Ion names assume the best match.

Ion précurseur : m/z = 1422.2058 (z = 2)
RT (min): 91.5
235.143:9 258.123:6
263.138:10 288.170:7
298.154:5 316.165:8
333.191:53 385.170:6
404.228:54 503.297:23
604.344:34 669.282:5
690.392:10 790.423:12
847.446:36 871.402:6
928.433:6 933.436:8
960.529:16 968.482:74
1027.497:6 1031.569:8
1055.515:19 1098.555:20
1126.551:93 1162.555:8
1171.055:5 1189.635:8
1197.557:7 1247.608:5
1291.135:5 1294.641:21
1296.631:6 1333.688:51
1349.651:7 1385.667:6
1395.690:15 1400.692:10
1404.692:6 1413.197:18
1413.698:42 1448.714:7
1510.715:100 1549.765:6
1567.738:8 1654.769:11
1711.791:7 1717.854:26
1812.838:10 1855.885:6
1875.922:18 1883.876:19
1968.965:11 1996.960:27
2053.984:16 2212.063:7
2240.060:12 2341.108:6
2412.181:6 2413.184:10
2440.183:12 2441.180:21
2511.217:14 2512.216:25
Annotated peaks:
333.191  y2
404.228  y3
503.297  y4
604.344  y5
790.423  y6
847.446  y7
960.529  y8
1031.569  y9
1189.635  y11
1333.688  y13
1448.714  y14
1549.765  y15
1717.854  y17
1875.922  y19
1291.135  y25^2+
263.138  b2
690.392  b6
968.482  b8
1055.515  b9
1126.551  b10
1294.641  b12
1395.690  b13
1510.715  b14
1567.738  b15
1654.769  b16
1711.791  b17
1812.838  b18
1883.876  b19
1996.960  b20
2053.984  b21
1027.497  b21^2+
2240.060  b22
2341.108  b23
1171.055  b23^2+
2440.183  b24
2511.217  b25
316.165  y2-NH3
933.436  b19-H2O^2+
1162.555  b23-NH3^2+
235.143  a2
1098.555  a10
1855.885  a19
1968.965  a20
2212.063  a22
2412.181  a24
1413.197  precursor-H2O^2+
1413.698  precursor-NH3^2+
258.123  int AW
385.170  int PATD
2413.184  a24 isotope
2441.180  b24 isotope
2512.216  b25 isotope
Ranked matches:
  YVLTGRYDSAPATDGSGTALGWTVAWK, probability 99%
Modified residues: none
Elemental formula: C129H191N33O40
Calculated monoisotopic mass: 2842.3926 Da
From protein: Streptavidin (P22629)
Order not shown by the fragments: Y1-V2, L3-R6, Y7-D8, P11-A12, W26-K27

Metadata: organism=Homo sapiens. Conditions of this sample: strain: SH-SY5Y; material: cells; genotype: stably expressing Tau minigene; treatment: GAPDH mRNA probe pull-down (control); extract: RNA antisense purification after UV crosslinking. Proteolytic enzyme: trypsin. Instrument used: Q Exactive HF. Fragmentation used: HCD.